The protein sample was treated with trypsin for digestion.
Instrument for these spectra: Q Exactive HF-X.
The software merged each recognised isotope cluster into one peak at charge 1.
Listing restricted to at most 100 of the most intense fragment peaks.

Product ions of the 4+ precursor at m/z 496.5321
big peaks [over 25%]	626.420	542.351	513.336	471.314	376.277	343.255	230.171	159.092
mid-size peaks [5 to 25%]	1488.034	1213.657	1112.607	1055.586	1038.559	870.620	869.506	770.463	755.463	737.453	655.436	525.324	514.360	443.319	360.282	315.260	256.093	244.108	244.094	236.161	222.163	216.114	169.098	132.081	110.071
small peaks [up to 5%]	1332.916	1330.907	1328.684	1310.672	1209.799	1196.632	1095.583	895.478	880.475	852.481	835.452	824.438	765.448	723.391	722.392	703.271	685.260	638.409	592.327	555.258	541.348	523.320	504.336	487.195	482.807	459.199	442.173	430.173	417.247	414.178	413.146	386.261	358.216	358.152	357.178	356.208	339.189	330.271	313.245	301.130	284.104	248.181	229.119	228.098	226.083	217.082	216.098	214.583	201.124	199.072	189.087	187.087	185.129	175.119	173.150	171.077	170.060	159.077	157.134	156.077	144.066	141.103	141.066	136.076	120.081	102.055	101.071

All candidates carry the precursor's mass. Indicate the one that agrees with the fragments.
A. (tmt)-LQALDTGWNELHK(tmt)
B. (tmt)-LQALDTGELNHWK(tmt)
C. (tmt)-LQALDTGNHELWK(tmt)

(tmt)-LQALDTGWNELHK(tmt), listed as A. Tally of matched b and y ions: 14 for A, 10 for B and 10 for C.

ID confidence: 99%
Interpreted peaks: y1 at 376.28, y2 at 513.34, y3 at 626.42, y4 at 755.46, y5 at 869.51, y6 at 1055.59, y7 at 1112.61, y8 at 1213.66, y9 at 1328.68, b1 at 343.26, b2 at 471.31, b3 at 542.35, b4 at 655.44, b5 at 770.46, y4-H2O at 737.45, y5-NH3 at 852.48, y6-NH3 at 1038.56, y7-NH3 at 1095.58, y8-NH3 at 1196.63, y9-H2O at 1310.67, b3-NH3 at 525.32, b4-NH3 at 638.41, a1 at 315.26, a2 at 443.32, a3 at 514.36, internal TG-H2O at 141.07, internal AL-CO at 157.13, internal TG at 159.08, internal AL at 185.13, internal DT-CO at 189.09, internal DT-H2O at 199.07, internal LD-CO at 201.12, internal NE-CO at 216.10, internal GW-CO at 216.11, internal DT at 217.08, internal NE-H2O at 226.08, internal LD at 229.12, internal NE at 244.09, internal GW at 244.11, internal WN at 301.13, internal NEL at 357.18, internal GWN at 358.15, internal WNE at 430.17, internal TGWN at 459.20, internal GWNE at 487.20, immonium Q at 101.07, immonium E at 102.06, immonium H at 110.07, immonium W at 159.09, whole tag at 230.17